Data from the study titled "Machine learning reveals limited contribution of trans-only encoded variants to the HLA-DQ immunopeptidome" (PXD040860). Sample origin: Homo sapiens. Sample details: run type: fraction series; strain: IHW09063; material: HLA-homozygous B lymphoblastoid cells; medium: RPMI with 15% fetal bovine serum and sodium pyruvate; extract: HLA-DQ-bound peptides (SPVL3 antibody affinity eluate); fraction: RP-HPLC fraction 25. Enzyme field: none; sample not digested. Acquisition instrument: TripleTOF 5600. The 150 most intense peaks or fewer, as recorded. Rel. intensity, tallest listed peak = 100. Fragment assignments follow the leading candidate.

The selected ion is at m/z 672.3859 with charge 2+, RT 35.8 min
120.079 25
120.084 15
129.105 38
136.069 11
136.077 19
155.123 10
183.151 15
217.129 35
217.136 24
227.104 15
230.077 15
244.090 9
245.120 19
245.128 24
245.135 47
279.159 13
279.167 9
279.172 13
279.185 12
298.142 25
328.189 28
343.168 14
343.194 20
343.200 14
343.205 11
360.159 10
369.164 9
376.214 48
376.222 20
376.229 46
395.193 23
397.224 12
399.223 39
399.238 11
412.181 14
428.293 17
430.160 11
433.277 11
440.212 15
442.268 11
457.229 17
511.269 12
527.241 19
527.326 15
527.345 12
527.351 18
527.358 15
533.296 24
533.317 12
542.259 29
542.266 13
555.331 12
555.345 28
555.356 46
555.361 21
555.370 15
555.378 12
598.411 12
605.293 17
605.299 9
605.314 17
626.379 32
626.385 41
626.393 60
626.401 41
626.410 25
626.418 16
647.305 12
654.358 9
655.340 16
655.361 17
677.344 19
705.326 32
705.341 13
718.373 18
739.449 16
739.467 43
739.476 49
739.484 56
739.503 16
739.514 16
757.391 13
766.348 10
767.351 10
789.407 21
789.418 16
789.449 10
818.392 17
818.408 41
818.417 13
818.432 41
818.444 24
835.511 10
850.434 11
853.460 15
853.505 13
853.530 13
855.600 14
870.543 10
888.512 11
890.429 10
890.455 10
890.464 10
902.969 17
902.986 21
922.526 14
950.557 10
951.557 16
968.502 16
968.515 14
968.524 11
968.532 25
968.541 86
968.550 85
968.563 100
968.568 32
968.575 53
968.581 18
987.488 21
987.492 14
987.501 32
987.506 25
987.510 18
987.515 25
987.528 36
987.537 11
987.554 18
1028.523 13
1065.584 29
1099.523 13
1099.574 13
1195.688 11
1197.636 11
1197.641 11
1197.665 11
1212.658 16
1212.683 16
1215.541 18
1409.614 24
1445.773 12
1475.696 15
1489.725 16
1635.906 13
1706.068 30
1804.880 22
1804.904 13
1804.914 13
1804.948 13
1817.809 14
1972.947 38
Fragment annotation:
  968.541 b9
  739.467 b7
  626.385 b6
  1065.584 b10
  555.345 b5
  120.079 F immonium
  533.296 b10²⁺
  376.222 y3
  527.351 a5
  718.373 y6
  605.293 y5
  789.418 y7
  1212.658 b11
  343.200 b3
  853.505 b8
  1099.574 y10-NH3
  1197.641 y11-H2O
  835.511 b8-H2O
  279.167 y2
First choice: KVDIVAINDPFI
Reliability: confident, 99%
Mass error: +5.6 ppm | Share of listed intensity explained: 14% | Backbone bonds with an ion: 8 of 11 | Protein match: Glyceraldehyde-3-phosphate dehydrogenase (GAPDH, P04406) | Position in protein: 27-38 | Taxon: Homo sapiens | Neutral mass: 1342.757 Da | Order not shown by the fragments: K1-D3, I4-V5